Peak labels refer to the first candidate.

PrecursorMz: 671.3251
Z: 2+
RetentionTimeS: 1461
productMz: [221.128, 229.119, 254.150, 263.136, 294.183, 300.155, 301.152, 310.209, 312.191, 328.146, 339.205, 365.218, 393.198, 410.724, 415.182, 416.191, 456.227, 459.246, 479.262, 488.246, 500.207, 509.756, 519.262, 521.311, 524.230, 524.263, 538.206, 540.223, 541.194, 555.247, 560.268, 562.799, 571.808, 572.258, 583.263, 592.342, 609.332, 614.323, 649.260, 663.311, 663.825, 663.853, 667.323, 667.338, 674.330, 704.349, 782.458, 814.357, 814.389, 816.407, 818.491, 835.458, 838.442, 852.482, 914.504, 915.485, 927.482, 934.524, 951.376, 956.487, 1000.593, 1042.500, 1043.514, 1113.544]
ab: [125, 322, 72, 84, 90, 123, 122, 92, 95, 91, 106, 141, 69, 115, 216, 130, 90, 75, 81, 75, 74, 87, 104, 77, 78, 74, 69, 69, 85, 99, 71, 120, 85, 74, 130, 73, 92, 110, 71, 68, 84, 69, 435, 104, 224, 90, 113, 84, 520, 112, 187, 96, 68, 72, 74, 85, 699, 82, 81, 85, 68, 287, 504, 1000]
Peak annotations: 667.323 y5 | 814.389 y6 +F | 927.482 y7 +L | 1042.500 y8 +D | 1113.544 y9 +A | 229.119 b2 +DL | 300.155 b3 +A | 415.182 b4 +D
Top candidate: DLADLFLEDYK
Reliability: 90%
Chemical formula: C62H92N12O21
Calculated mass: 1340.6500 Da
Mass error: -10.7 ppm
Share of listed intensity explained: 39%
Backbone bonds with an ion: 5 of 10
Protein: Glutamate decarboxylase (Amuc_0372, B2UN99)
Position in protein: 430-440
Order not fixed by the main ion series: D1-L2, L7-K11

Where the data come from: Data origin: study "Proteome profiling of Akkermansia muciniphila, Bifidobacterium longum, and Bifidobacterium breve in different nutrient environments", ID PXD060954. Sample from Akkermansia muciniphila ATCC BAA-835. Recorded for this sample: strain: ATCC BAA-835; treatment: monoculture; medium: BHI base medium; material: cell pellet; time: 24 h. Protease for the digest: trypsin. The measurements were made on timsTOF Pro.